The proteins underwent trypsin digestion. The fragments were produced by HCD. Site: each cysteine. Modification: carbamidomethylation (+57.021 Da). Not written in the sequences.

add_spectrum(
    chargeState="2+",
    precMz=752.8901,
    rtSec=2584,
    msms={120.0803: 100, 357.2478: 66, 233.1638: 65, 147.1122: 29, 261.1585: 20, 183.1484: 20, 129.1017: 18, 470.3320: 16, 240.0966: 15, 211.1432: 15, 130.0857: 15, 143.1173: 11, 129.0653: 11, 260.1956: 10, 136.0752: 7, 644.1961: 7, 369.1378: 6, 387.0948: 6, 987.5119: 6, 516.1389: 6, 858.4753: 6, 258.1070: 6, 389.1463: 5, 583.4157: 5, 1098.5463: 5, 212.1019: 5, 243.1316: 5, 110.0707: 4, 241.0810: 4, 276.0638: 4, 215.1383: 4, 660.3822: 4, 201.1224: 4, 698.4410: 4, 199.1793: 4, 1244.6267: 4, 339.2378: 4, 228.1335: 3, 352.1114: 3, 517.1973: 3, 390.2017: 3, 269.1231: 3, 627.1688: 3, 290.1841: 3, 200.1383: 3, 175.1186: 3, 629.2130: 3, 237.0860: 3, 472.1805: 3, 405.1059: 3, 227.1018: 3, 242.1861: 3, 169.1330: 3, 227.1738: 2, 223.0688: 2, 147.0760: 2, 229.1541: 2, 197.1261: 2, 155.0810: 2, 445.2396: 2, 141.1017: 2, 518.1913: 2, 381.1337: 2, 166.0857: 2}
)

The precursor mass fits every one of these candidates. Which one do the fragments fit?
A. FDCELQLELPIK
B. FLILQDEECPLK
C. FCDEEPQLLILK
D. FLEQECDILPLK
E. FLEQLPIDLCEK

D, which is FLEQECDILPLK. Tally of matched b and y ions: 4 for A, 5 for B, 2 for C, 10 for D and 5 for E.

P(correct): 99%
Peak assignments: imm. F (120.0803) | y1-H2O (129.1017) | y1-NH3 (130.0857) | y1 (147.1122) | LP-CO internal (183.1484) | IL-CO internal (199.1793) | LP internal (211.1432) | LE-CO internal (215.1383) | IL internal (227.1738) | a2 (233.1638) | EQ-H2O internal (240.0966) | y2-H2O (242.1861) | LE internal (243.1316) | EQ internal (258.1070) | y2 (260.1956) | b2 (261.1585) | CD internal (276.0638) | y3-H2O (339.2378) | y3 (357.2478) | ECD-H2O internal (387.0948) | CDI internal (389.1463) | b3 (390.2017) | ECD internal (405.1059) | y4 (470.3320) | ECDI internal (518.1913) | y5 (583.4157) | y6 (698.4410) | y7 (858.4753) | y8 (987.5119) | y9-NH3 (1098.5463)